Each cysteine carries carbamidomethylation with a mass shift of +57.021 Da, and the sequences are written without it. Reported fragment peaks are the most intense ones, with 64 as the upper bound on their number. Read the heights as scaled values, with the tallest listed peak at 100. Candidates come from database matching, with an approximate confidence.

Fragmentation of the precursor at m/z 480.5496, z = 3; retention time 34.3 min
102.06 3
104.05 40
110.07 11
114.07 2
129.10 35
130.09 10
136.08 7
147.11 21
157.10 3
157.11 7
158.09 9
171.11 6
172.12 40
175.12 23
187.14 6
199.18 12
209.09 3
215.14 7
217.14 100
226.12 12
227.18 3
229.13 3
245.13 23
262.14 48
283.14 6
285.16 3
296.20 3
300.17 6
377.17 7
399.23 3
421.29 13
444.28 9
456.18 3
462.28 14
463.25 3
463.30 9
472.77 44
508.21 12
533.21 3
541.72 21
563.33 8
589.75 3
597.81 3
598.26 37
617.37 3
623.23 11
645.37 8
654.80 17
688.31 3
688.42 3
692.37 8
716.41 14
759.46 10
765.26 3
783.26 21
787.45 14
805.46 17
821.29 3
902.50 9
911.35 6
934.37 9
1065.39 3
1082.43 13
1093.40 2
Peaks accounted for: 147.11 is y1 +K; 262.14 is y2 +D; 377.17 is y3 +D; 508.21 is y4 +M; 623.23 is y5 +D; 783.26 is y6 +C; 911.35 is y7 +K; 456.18 is y7++; 1082.43 is y9 +GN; 541.72 is y9++; 598.26 is y10++ +L; 654.80 is y11++ +L; 245.13 is b2 +ML; 589.75 is b10++; 129.10 is y1-H2O; 130.09 is y1-NH3; 765.26 is y6-H2O; 1065.39 is y9-NH3; 533.21 is y9-NH3++; 217.14 is a2; 171.11 is LG internal; 199.18 is LL-CO internal; 227.18 is LL internal; 285.16 is LGN internal; 300.17 is GNK internal; 104.05 is imm M
Peptide: MLLGNKCDMDDK, 70%; else MILGNKCDMN(deam)DK, 20%
More than one peptide fits the precursor and some of the fragments.

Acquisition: The sample was prepared from Homo sapiens. Cleaved with trypsin. The experiment used HCD for fragmentation.